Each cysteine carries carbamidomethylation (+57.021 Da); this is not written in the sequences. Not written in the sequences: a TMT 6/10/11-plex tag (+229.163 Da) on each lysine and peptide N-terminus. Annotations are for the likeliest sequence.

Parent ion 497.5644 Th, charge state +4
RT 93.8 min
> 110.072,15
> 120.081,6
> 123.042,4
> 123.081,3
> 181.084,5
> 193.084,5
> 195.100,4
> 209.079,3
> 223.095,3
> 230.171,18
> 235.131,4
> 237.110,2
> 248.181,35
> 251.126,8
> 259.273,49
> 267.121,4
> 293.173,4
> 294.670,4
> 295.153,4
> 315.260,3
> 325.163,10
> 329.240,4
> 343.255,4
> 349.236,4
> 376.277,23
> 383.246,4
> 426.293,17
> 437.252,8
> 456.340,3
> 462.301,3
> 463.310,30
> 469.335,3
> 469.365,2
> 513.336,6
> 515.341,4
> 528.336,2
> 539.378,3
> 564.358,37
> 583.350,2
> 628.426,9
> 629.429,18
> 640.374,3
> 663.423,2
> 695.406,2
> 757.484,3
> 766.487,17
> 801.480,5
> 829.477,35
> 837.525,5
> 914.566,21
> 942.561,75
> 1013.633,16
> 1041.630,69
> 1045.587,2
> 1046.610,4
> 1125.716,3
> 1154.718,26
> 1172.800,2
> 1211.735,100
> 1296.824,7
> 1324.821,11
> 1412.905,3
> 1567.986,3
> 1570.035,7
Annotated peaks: 376.277 -> y_1; 463.310 -> y_2; 564.358 -> y_3; 663.423 -> y_4; 294.670 -> b_3^2; 829.477 -> b_5; 942.561 -> b_6; 1041.630 -> b_7; 1154.718 -> b_8; 1211.735 -> b_9; 1324.821 -> b_10; 801.480 -> a_5; 914.566 -> a_6; 1013.633 -> a_7; 1296.824 -> a_10; 230.171 -> cleaved tag
Proposed peptides:
- RSDLQLVLGLVTSK, 99%
Elemental formula: C83[13C]8H161N21[15N]2O25 | Mass error: +2.1 ppm | Explained intensity: 60% | Backbone bonds with an ion: 10 of 13 | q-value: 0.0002 | Protein match: Uncharacterized protein YxjG (yxjG, P42318) | Species: Bacillus subtilis | Precursor neutral mass: 1986.228 Da | Order not fixed by the main ion series: R1-D3, L4-Q5

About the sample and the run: Taxonomy: Bacillus subtilis PY79. The protein sample was treated with trypsin for digestion. Tandem mass spectra were obtained on Orbitrap Fusion.